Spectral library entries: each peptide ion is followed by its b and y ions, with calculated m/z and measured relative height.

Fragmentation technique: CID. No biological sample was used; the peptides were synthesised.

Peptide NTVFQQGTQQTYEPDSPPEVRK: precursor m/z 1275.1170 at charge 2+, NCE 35
402.282	27	y3
462.235	12	b4
531.325	5	y4
590.293	5	b5
628.378	34	y5
709.352	12	y12++
718.352	23	b6
725.430	229	y6
773.381	14	y13++
775.373	11	b7
812.462	999	y7
837.410	7	y14++
876.421	9	b8
927.489	27	y8
1004.480	28	b9
1024.542	963	y9
1044.503	20	y18++
1118.037	80	y19++
1132.538	49	b10
1153.585	190	y10
1167.572	39	y20++
1202.064	22	b21++
1218.095	24	y21++
1233.586	48	b11
1316.648	107	y11
1396.649	63	b12
1417.696	166	y12
1525.692	204	b13
1545.754	79	y13
1622.745	4	b14
1673.813	80	y14
1737.771	210	b15
1774.861	39	y15
1824.803	42	b16
1831.882	114	y16
1921.856	3	b17
1959.941	34	y17

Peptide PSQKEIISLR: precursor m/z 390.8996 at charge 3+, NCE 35
175.119	50	y1
185.092	60	b2
188.121	12	y3++
221.126	15	b4++
244.663	108	y4++
285.648	114	b5++
288.203	88	y2
301.205	29	y5++
313.151	51	b3
342.190	362	b6++
365.727	13	y6++
375.235	999	y3
398.732	79	b7++
429.774	57	y7++
441.246	98	b4
442.248	35	b8++
488.319	666	y4
493.803	52	y8++
498.790	11	b9++
537.319	839	y9++
570.288	88	b5
601.403	174	y5
683.372	146	b6
730.446	65	y6
796.456	7	b7
858.541	19	y7
883.488	3	b8

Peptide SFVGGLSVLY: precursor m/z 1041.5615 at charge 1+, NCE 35
295.165	3	y2
334.176	19	b3
391.198	7	b4
394.234	2	y3
448.219	33	b5
481.266	30	y4
561.303	216	b6
594.350	21	y5
648.335	110	b7
651.371	21	y6
708.393	124	y7
747.404	512	b8
807.461	119	y8
860.488	999	b9
954.529	2	y9

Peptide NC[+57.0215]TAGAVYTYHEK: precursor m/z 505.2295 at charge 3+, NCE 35
147.113	2	y1
207.111	2	y3++
275.081	145	b2
276.155	29	y2
288.642	5	y4++
339.166	24	y5++
376.129	12	b3
413.214	20	y3
420.698	80	y6++
447.166	13	b4
470.232	67	y7++
504.187	1	b5
534.261	102	y9++
569.780	191	y10++
575.224	37	b6
576.278	50	y4
619.767	13	b11++
620.304	999	y11++
674.293	41	b7
677.325	79	y5
684.288	10	b12++
700.319	105	y12++
837.356	4	b8
840.389	94	y6
938.404	2	b9
939.457	17	y7
1010.494	1	y8
1067.516	8	y9
1101.467	1	b10
1138.553	1	y10

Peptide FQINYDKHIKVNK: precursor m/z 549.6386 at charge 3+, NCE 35
261.156	12	y2
276.134	204	b2
301.205	4	y5++
369.735	53	y6++
389.218	27	b3
433.782	110	y7++
488.319	40	y4
491.296	12	y8++
503.261	11	b4
523.756	13	b8++
572.827	43	y9++
580.298	20	b9++
601.403	30	y5
629.849	134	y10++
644.346	8	b10++
666.325	9	b5
686.391	999	y11++
693.880	21	b11++
738.462	41	y6
750.420	98	y12++
750.902	98	b12++
781.352	51	b6
866.557	15	y7
909.446	7	b7
981.584	2	y8
1046.505	2	b8
1144.647	1	y9
1159.589	3	b9
1258.690	1	y10